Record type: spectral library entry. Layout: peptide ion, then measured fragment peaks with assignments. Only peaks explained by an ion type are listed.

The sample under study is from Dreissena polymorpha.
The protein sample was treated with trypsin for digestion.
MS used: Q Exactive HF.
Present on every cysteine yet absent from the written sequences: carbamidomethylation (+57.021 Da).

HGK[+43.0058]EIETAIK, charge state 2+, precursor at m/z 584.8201
84.045; 3 imm. E-H2O,
84.081; 36 imm. K-NH3,
86.097; 63 imm. L/I,
102.055; 6 imm. E,
110.072; 100 imm. H,
129.102; 51 y1-H2O,
130.086; 36 y1-NH3,
147.113; 63 y1,
167.094; 7 a2,
195.088; 37 b2,
260.197; 21 y2,
331.235; 7 y3,
410.703; 11 b7-H2O(2+),
419.715; 3 b7(2+),
432.281; 13 y4,
495.227; 6 b4,
561.324; 5 y5,
576.303; 14 prec-NH3(2+),
591.289; 3 b5-NH3,
608.317; 7 b5,
674.411; 4 y6,
720.336; 3 b6-NH3,
737.358; 9 b6,
785.431; 4 y7-H2O,
803.442; 9 y7,
820.395; 6 b7-H2O,
891.427; 3 b8-H2O,
892.415; 7 b8-NH3,
909.440; 7 b8,
1014.548; 6 y9-NH3
Conf.: 0.85